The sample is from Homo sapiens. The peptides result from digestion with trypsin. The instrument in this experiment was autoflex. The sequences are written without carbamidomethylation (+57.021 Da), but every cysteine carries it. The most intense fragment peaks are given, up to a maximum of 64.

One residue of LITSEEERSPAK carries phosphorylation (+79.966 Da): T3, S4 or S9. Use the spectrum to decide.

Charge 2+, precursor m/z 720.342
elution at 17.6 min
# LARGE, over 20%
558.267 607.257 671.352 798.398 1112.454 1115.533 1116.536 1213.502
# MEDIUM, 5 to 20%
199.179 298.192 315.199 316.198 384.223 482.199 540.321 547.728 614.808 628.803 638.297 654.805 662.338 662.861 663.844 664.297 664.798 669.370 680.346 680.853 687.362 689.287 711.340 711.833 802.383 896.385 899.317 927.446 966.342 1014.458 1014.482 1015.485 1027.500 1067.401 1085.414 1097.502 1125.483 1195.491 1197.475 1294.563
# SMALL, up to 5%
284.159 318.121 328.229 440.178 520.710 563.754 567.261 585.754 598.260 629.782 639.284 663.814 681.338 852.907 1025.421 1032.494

The ion evidence from y5 at 638.297, b7 at 802.383 and y7 at 896.385 matches a modified S9 and not a modification on S4. Supporting ion data: y5 at 638.297, y7 at 896.385 and y9 at 1112.454. Fit: S9, not T3. The modification is located at S9, i.e. LITSEEERS(+79.97)PAK.

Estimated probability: 0.99
Marked peaks: 199.179 [a2], 315.199 [y3], 328.229 [b3], 384.223 [y4-H3PO4], 440.178 [y7-NH3++], 482.199 [y4], 540.321 [y5-H3PO4], 547.728 [y9-H2O++], 558.267 [y10-H3PO4++], 598.260 [y10-H2O++], 607.257 [y10++], 614.808 [y11-H3PO4++], 638.297 [y5], 654.805 [y11-H2O++], 663.814 [y11++], 669.370 [y6-H3PO4], 671.352 [precursor-H3PO4++], 711.340 [precursor-H2O++], 711.833 [precursor-NH3++], 798.398 [y7-H3PO4], 802.383 [b7], 896.385 [y7], 927.446 [y8-H3PO4], 1014.482 [y9-H3PO4], 1025.421 [y8], 1027.500 [b9-H3PO4], 1112.454 [y9], 1115.533 [y10-H3PO4], 1116.536 [y10-H3PO4 isotope], 1125.483 [b9], 1195.491 [y10-H2O], 1213.502 [y10]